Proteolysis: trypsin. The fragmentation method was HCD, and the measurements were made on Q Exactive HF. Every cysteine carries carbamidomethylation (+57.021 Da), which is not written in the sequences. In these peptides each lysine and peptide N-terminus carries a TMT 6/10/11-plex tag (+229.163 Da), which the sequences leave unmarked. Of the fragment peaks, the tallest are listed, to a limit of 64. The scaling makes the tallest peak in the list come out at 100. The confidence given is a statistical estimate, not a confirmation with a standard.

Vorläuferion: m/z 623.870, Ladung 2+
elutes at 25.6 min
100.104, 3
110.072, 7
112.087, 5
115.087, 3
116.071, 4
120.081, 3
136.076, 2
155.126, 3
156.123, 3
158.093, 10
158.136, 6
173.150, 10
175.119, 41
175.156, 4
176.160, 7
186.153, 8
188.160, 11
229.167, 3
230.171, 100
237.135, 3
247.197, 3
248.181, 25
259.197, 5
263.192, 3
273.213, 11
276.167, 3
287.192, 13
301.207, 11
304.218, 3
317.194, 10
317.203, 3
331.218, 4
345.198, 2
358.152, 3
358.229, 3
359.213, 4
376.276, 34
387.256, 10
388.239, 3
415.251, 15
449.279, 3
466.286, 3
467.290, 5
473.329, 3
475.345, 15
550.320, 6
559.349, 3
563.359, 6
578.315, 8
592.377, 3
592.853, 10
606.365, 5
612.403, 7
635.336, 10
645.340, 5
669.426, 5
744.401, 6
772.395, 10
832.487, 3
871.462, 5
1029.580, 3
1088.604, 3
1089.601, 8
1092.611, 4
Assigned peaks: y1 376.276, y2 475.345, y3 612.403, y4 669.426, y5 832.487, b1 287.192, b2 415.251, b3 578.315, b4 635.336, b5 772.395, b6 871.462, a1 259.197, a2 387.256, a3 550.320, a5 744.401, int(YGH) 358.152, H immonium 110.072, Y immonium 136.076, whole tag 230.171
Suggested sequence: GQYGHVK
Probability: 99%
Formula: C51[13C]8H93N13[15N]2O14; Calculated mass: 1245.7236 Da; Matched intensity: 49%; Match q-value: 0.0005; Neutral mass: 1245.725 Da; Stretches of unproven order: none